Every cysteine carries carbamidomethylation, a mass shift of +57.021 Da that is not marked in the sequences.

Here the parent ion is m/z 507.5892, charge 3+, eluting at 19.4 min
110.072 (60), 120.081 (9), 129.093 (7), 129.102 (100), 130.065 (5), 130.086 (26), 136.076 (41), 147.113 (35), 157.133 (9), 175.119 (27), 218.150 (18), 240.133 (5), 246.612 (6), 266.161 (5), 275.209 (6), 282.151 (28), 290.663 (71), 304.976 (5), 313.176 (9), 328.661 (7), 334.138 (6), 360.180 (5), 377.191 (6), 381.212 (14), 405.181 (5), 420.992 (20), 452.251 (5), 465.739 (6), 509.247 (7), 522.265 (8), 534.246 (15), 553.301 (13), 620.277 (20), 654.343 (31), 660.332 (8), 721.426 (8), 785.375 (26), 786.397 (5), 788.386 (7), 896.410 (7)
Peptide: HKENVQMTTAYAK (0.99)
PTMs: none | Elemental formula: C65H105N19O21S | Error: +0.3 ppm | Bonds covered: 9 of 12 | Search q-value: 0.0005 | Source protein: Superoxide dismutase copper/zinc binding domain-containing protein (DPMN_165304, A0A9D4EWW4) | Position in protein: 420-432 | Residues whose order the peaks leave open: H1-K2, E3-N4, V5-Q6
Matched peaks: 147.11 -> y1 +K, 218.15 -> y2 +A, 381.21 -> y3 +Y, 452.25 -> y4 +A, 553.30 -> y5 +T, 654.34 -> y6 +T, 785.38 -> y7 +M, 266.16 -> b2 +HK, 509.25 -> b4 +EN, 129.10 -> y1-H2O, 130.09 -> y1-NH3, 896.41 -> y8-NH3, 377.19 -> b3-H2O, 246.61 -> b4-NH3++, 360.18 -> b6-NH3++, 405.18 -> internal MTTA, 110.07 -> imm H, 136.08 -> imm Y

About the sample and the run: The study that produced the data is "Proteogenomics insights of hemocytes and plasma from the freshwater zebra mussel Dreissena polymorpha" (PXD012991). The sample was obtained from Dreissena polymorpha. Protein digestion was performed with trypsin. The instrument was Q Exactive.